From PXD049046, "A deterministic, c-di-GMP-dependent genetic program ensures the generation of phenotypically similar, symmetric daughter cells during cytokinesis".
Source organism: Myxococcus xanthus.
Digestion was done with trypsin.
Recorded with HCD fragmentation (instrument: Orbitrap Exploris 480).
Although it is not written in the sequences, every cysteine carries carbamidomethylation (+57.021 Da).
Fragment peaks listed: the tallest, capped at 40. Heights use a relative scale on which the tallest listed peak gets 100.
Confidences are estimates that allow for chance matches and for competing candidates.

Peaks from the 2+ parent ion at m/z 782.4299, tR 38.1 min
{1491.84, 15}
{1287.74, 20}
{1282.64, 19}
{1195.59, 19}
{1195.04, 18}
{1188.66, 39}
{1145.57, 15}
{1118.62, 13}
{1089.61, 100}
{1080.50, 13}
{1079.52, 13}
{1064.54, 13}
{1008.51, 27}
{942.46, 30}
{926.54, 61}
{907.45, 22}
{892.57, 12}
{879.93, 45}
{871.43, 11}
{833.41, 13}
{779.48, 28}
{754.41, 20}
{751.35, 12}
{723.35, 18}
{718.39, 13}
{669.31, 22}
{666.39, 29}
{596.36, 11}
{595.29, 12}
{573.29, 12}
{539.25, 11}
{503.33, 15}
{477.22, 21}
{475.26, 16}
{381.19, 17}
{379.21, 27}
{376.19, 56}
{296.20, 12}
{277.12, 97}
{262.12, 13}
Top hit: FEVVYFLYSLKR [high]
Modifications: none; Elemental formula: C78H114N16O18; Monoisotopic mass: 1562.8497 Da; Cleavages seen: 7 of 11; Protein's organism: Myxococcus xanthus; Residues the ladder does not order: F1-E2, S9-R12
Ions assigned: [(277.12, "b2"), (376.19, "b3"), (475.26, "b4"), (503.33, "y4"), (666.39, "y5"), (779.48, "y6"), (926.54, "y7"), (1089.61, "y8"), (1188.66, "y9"), (1287.74, "y10")]